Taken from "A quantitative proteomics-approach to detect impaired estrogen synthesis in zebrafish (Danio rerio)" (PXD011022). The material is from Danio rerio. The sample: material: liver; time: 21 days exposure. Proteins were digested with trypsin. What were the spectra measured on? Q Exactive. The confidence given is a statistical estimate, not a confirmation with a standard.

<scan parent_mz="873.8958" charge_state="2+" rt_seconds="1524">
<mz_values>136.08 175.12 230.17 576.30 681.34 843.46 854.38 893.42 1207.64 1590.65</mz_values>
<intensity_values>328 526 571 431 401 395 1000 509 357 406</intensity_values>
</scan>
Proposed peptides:
1. (tmt)-GSGYSPDNYEWSR (0.90)
Monoisotopic mass: 1745.7848 Da
Intensity explained: 76%
Bond coverage: 3 of 12
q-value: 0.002
Observed mass: 1745.777 Da
Stretches of unproven order: G1-S5, P6-D7, N8-S12
Matched peaks: 136.08 imm Y | 175.12 y1 | 230.17 cleaved tag | 576.30 b4-H2O | 681.34 b5 | 854.38 y6 | 893.42 b7